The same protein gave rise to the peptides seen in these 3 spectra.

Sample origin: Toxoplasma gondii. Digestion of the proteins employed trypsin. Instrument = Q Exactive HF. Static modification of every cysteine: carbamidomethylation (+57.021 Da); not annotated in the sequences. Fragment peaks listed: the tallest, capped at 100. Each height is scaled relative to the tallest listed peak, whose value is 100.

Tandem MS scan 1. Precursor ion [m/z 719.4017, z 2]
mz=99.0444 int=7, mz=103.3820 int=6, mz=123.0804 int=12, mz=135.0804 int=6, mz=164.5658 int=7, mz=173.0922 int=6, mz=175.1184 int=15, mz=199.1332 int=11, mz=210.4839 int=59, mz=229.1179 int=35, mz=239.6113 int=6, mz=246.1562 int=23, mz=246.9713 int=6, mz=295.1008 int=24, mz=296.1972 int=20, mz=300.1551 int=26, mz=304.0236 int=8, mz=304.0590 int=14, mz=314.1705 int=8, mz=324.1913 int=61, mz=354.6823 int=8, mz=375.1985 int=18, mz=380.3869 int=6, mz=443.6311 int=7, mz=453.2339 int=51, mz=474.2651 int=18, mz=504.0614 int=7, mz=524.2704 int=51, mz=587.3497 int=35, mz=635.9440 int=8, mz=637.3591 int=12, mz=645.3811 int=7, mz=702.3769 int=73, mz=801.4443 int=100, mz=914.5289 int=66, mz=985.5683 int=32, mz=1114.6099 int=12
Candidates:
1. (pyro)-QLVEALVDLVEAR (0.99)
Ion assignments: 175.1184 [y1], 229.1179 [internal VE], 246.1562 [y2], 296.1972 [a3], 300.1551 [internal VEA], 314.1705 [internal EAL], 324.1913 [b3], 375.1985 [y3], 453.2339 [b4], 474.2651 [y4], 524.2704 [b5], 587.3497 [y5], 637.3591 [b6], 702.3769 [y6], 801.4443 [y7], 914.5289 [y8], 985.5683 [y9], 1114.6099 [y10]

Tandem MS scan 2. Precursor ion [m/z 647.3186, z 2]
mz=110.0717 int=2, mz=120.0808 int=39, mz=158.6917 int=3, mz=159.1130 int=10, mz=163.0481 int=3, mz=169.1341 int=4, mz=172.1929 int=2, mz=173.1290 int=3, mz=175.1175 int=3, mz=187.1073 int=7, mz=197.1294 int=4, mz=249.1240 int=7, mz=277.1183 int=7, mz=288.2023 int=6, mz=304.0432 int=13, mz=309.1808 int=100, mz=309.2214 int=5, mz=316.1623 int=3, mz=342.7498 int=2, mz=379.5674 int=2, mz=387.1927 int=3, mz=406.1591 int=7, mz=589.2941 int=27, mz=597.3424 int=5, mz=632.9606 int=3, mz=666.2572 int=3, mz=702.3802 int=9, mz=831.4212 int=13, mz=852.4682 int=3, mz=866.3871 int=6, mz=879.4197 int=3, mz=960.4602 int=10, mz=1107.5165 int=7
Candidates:
1. SVFEELPESTR (0.99)
Ion assignments: 120.0808 [immonium F], 159.1130 [a2], 175.1175 [y1], 187.1073 [b2], 316.1623 [b3-18], 406.1591 [internal FEE], 589.2941 [y5], 702.3802 [y6], 831.4212 [y7], 960.4602 [y8], 1107.5165 [y9]

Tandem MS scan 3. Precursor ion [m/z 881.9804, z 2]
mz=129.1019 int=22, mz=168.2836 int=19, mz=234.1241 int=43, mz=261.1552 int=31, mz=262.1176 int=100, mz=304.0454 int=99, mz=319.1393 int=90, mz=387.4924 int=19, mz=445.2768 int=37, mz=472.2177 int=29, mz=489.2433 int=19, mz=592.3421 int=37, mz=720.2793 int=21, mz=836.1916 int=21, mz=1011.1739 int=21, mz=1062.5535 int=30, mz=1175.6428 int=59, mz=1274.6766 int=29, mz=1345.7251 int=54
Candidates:
1. NFGVAVINENLFALNK (0.99)
Ion assignments: 129.1019 [y1-18], 234.1241 [a2], 261.1552 [y2], 262.1176 [b2], 319.1393 [b3], 445.2768 [y4], 472.2177 [b5-17], 489.2433 [b5], 592.3421 [y5], 1062.5535 [y9], 1175.6428 [y10]

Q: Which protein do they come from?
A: Pyrophosphate--fructose 6-phosphate 1-phosphotransferase (PFKII, A0A125YKV6).

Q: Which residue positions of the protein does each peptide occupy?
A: QLVEALVDLVEAR (344-356), SVFEELPESTR (406-416), NFGVAVINENLFALNK (936-951).

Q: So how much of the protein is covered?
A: 40 of 1225 amino acid residues (3%).